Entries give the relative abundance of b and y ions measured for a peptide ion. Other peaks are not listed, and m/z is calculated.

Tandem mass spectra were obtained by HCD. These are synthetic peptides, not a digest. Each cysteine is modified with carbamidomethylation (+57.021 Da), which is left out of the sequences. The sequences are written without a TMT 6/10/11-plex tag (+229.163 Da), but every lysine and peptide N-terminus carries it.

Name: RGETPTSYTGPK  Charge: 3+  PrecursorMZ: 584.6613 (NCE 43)
mass=193.6393, height=2.0 b1++; mass=222.1500, height=3.0 b2++; mass=237.1679, height=45.0 y2++; mass=265.6786, height=7.0 y3++;
mass=286.6713, height=23.0 b3++; mass=316.2025, height=8.0 y4++; mass=337.1952, height=15.0 b4++; mass=376.2757, height=81.0 y1;
mass=385.7216, height=6.0 b5++; mass=386.2713, height=11.0 b1; mass=436.2454, height=35.0 b6++; mass=443.2928, height=1.0 b2;
mass=473.3285, height=83.0 y2; mass=479.7614, height=43.0 b7++; mass=530.3500, height=100.0 y3; mass=561.2931, height=10.0 b8++;
mass=572.3354, height=12.0 b3; mass=611.8169, height=3.0 b9++; mass=631.3976, height=65.0 y4; mass=640.3276, height=3.0 b10++;
mass=673.3831, height=10.0 b4; mass=794.4610, height=10.0 y5; mass=871.4835, height=6.0 b6; mass=881.4930, height=9.0 y6;
mass=958.5155, height=13.0 b7; mass=982.5406, height=3.0 y7; mass=1121.5789, height=2.0 b8

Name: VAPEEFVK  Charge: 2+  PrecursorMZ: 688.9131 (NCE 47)
mass=329.2386, height=100.0 b1; mass=376.2757, height=50.0 y1; mass=400.2757, height=45.0 b2; mass=475.3441, height=19.0 y2;
mass=497.3285, height=1.0 b3; mass=622.4125, height=13.0 y3; mass=626.3711, height=9.0 b4; mass=751.4551, height=7.0 y4;
mass=755.4137, height=13.0 b5; mass=880.4977, height=3.0 y5; mass=902.4821, height=3.0 b6; mass=977.5505, height=8.0 y6;
mass=1048.5876, height=3.0 y7

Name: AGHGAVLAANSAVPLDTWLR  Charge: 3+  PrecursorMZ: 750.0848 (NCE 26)
mass=175.1190, height=4.6 y1; mass=276.6582, height=2.3 b4++; mass=288.2030, height=1.1 y2; mass=312.1768, height=21.8 b5++;
mass=361.7110, height=52.9 b6++; mass=418.2530, height=52.9 b7++; mass=450.7505, height=24.1 y7++; mass=453.7716, height=68.9 b8++;
mass=474.2823, height=1.1 y3; mass=489.2901, height=46.0 b9++; mass=495.2877, height=2.3 b3; mass=500.2847, height=3.4 y8++;
mass=546.3116, height=44.8 b10++; mass=552.3091, height=1.1 b4; mass=575.3300, height=9.2 y4; mass=589.8276, height=42.5 b11++;
mass=623.3463, height=5.7 b5; mass=625.3462, height=25.3 b12++; mass=674.8804, height=21.8 b13++; mass=690.3569, height=4.6 y5;
mass=722.4147, height=11.5 b6; mass=723.4067, height=2.3 b14++; mass=803.4410, height=2.3 y6; mass=835.4988, height=6.9 b7;
mass=877.4834, height=2.3 y17++; mass=900.4938, height=100.0 y7; mass=906.5359, height=6.9 b8; mass=977.5730, height=5.7 b9;
mass=999.5622, height=18.4 y8; mass=1070.5994, height=10.3 y9; mass=1091.6160, height=1.1 b10; mass=1157.6313, height=11.5 y10;
mass=1271.6743, height=8.0 y11; mass=1342.7114, height=3.4 y12; mass=1348.7534, height=2.3 b13; mass=1413.7485, height=2.3 y13

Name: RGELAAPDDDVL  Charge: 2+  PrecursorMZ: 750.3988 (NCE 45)
mass=132.1019, height=11.6 y1; mass=231.1703, height=28.4 y2; mass=386.2713, height=34.7 b1; mass=414.2505, height=43.1 b6++;
mass=443.2928, height=10.5 b2; mass=462.7769, height=6.3 b7++; mass=520.2903, height=31.6 b8++; mass=572.3354, height=69.5 b3;
mass=577.8038, height=20.0 b9++; mass=635.3173, height=20.0 b10++; mass=685.4194, height=58.9 b4; mass=756.4565, height=100.0 b5;
mass=827.4937, height=53.6 b6; mass=1039.5734, height=17.9 b8; mass=1154.6003, height=11.6 b9; mass=1269.6273, height=13.7 b10

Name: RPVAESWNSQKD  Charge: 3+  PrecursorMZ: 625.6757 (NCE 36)
mass=193.6393, height=4.0 b1++; mass=327.2184, height=6.0 b4++; mass=386.2713, height=14.0 b1; mass=391.7397, height=41.0 b5++;
mass=435.2558, height=30.0 b6++; mass=491.3027, height=69.0 y2; mass=528.2954, height=37.0 b7++; mass=585.3169, height=89.0 b8++;
mass=619.3613, height=54.0 y3; mass=628.8329, height=32.0 b9++; mass=692.8622, height=24.0 b10++; mass=706.3933, height=100.0 y4;
mass=782.4722, height=17.0 b5; mass=820.4362, height=61.0 y5; mass=869.5042, height=20.0 b6; mass=1093.5476, height=8.0 y7;
mass=1169.6265, height=9.0 b8

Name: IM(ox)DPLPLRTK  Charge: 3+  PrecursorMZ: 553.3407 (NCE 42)
mass=317.2159, height=1.0 y3++; mass=343.2543, height=10.0 b1; mass=376.2757, height=7.0 y1; mass=422.2843, height=12.0 y5++;
mass=477.3234, height=9.0 y2; mass=478.8264, height=2.0 y6++; mass=490.2897, height=1.0 b2; mass=527.3527, height=100.0 y7++;
mass=605.3166, height=8.0 b3; mass=843.5613, height=4.0 y5; mass=1053.6982, height=1.0 y7

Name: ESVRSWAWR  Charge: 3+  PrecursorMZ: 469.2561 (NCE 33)
mass=175.1190, height=100.0 y1; mass=216.6213, height=1.0 y3++; mass=309.6610, height=4.0 y4++; mass=351.2108, height=60.0 b4++;
mass=353.1770, height=2.0 y5++; mass=359.2128, height=23.0 b1; mass=361.1983, height=25.0 y2; mass=394.7268, height=16.0 b5++;
mass=431.2275, height=5.0 y6++; mass=432.2354, height=64.0 y3; mass=446.2448, height=58.0 b2; mass=480.7617, height=8.0 y7++;
mass=487.7665, height=27.0 b6++; mass=523.2850, height=89.0 b7++; mass=524.2778, height=49.0 y8++; mass=545.3132, height=23.0 b3;
mass=616.3247, height=42.0 b8++; mass=618.3147, height=26.0 y4; mass=705.3467, height=39.0 y5; mass=1045.5629, height=4.0 b7;
mass=1047.5482, height=1.0 y8

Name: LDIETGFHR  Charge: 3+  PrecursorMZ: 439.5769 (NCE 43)
mass=156.5926, height=3.0 y2++; mass=175.1190, height=21.0 y1; mass=230.1268, height=2.0 y3++; mass=258.6375, height=2.0 y4++;
mass=312.1779, height=10.0 y2; mass=343.2543, height=12.0 b1; mass=458.2812, height=100.0 b2; mass=516.2678, height=12.0 y4;
mass=571.3653, height=11.0 b3; mass=617.3154, height=9.0 y5; mass=700.4079, height=4.0 b4; mass=746.3580, height=1.0 y6

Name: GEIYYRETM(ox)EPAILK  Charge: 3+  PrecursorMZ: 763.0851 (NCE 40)
mass=287.1917, height=13.0 b1; mass=376.2757, height=100.0 y1; mass=416.2343, height=49.0 b2; mass=489.3598, height=73.0 y2;
mass=506.2767, height=26.0 b6++; mass=529.3184, height=49.0 b3; mass=602.4438, height=31.0 y3; mass=621.3218, height=5.0 b8++;
mass=673.4810, height=18.0 y4; mass=692.3817, height=61.0 b4; mass=770.5338, height=69.0 y5; mass=798.4369, height=12.0 y11++;
mass=855.4450, height=34.0 b5; mass=899.5764, height=6.0 y6; mass=1011.5461, height=4.0 b6; mass=1911.9724, height=5.0 b14

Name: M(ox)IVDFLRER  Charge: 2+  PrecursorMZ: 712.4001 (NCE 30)
mass=175.1190, height=59.0 y1; mass=304.1616, height=7.0 y2; mass=377.2056, height=8.0 b1; mass=460.2627, height=3.0 y3;
mass=490.2897, height=5.0 b2; mass=524.3009, height=3.0 y8++; mass=560.8229, height=4.0 b7++; mass=573.3467, height=7.0 y4;
mass=589.3581, height=6.0 b3; mass=625.3442, height=26.0 b8++; mass=704.3850, height=100.0 b4; mass=720.4152, height=70.0 y5;
mass=835.4421, height=8.0 y6; mass=851.4534, height=2.0 b5; mass=934.5105, height=9.0 y7; mass=964.5375, height=3.0 b6;
mass=1047.5946, height=9.0 y8; mass=1249.6812, height=23.0 b8